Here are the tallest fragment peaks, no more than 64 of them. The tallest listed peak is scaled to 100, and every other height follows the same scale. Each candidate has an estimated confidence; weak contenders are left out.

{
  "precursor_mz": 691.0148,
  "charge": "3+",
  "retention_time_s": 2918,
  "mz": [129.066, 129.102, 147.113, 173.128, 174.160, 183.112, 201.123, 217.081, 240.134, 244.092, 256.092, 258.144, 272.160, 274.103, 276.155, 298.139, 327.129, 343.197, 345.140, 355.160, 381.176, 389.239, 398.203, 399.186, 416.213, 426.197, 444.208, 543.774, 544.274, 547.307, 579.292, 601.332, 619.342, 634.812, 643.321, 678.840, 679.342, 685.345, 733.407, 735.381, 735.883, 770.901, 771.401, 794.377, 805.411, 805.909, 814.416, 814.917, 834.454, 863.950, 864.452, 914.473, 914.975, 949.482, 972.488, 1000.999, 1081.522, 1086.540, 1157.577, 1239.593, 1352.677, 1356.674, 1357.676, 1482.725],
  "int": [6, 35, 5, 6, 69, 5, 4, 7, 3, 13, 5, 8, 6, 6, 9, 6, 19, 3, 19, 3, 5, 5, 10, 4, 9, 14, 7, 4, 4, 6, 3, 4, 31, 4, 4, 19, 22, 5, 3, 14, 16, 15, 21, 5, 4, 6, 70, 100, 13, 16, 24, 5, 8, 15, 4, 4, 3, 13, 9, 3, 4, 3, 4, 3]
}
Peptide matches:
#1 AGDTVSAIAQAHN[Deamidated]TSVSAIEK (prob. 0.99)
Mods: deamidation on N13
Theoretical neutral mass: 2070.0229 Da
Mass error: -0.2 ppm
Matched intensity: 78%
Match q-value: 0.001
Observed mass: 2070.023 Da
Stretches of unproven order: A1-G2, S15-V16, S17-A18
Annotated peaks: 129.066: b2, 129.102: y1-H2O, 147.113: y1, 173.128: int. TV-CO, 183.112: int. TV-H2O, 201.123: int. TV, 217.081: int. DT, 244.092: b3, 256.092: int. GDT-H2O, 258.144: y2-H2O, 272.160: int. SAI, 274.103: int. GDT, 276.155: y2, 327.129: b4-H2O, 343.197: int. SAIA, 345.140: b4, 389.239: y3, 416.213: a5, 426.197: b5-H2O, 444.208: b5, 543.774: y10^2, 544.274: y10^2+i, 547.307: y5, 579.292: y11^2, 634.812: y12-NH3^2, 643.321: y12^2, 678.840: y13^2, 679.342: y13^2+i, 685.345: prec-NH3^3, 733.407: y7, 735.381: y14^2, 735.883: y14^2+i, 770.901: y15^2, 771.401: y15^2+i, 805.411: y16-H2O^2, 805.909: y16-NH3^2, 814.416: y16^2, 814.917: y16^2+i, 834.454: y8, 863.950: y17^2, 864.452: y17^2+i, 949.482: y9, 1086.540: y10, 1157.577: y11, 1356.674: y13, 1357.676: y13+i

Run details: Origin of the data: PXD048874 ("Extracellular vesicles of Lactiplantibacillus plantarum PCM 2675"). Sample details: organism: Lactiplantibacillus plantarum; strain: PCM 2675; material: extracellular vesicles; medium: MRS agar. The protease used was trypsin. Mass spectrometer used: Q Exactive HF.